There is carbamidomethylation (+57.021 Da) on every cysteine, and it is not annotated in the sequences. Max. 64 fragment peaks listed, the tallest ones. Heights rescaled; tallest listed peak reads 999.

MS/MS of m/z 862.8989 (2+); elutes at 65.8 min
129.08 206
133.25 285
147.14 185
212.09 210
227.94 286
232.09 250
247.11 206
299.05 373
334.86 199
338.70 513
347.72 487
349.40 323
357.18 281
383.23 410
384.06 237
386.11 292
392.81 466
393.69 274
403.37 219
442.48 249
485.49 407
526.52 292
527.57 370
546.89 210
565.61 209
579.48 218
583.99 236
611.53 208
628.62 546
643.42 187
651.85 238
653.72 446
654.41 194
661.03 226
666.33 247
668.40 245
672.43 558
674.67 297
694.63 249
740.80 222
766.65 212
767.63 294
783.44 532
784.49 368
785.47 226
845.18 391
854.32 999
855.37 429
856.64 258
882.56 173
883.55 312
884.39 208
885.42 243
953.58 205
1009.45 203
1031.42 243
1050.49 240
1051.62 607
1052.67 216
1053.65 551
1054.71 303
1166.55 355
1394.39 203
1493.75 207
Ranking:
* RASIEDVMETMTEGR 90%
PTMs: none; Formula: C68H117N21O27S2; Monoisotopic mass: 1723.7869 Da; Precursor mass error: -2.1 ppm; Backbone bonds with an ion: 4 of 14; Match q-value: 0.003
Peak assignments:
232.09 y2
1053.65 y9
527.57 y9(2+)
227.94 b2
672.43 b6
1031.42 b9
1493.75 b13
403.37 y7-18(2+)
654.41 b6-18
885.42 b8-17
129.08 a1
854.32 parent-18(2+)
1054.71 y9 iso1

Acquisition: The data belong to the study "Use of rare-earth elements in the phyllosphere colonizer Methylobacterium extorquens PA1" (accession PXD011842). The sample was sourced from Methylorubrum extorquens PA1. Sample details: strain: PA1; material: bacterial cells. The protease used was trypsin. For these measurements the instrument was Orbitrap Fusion and fragmentation was done by HCD. Fragment masses are of low resolution, good to about 0.5 m/z.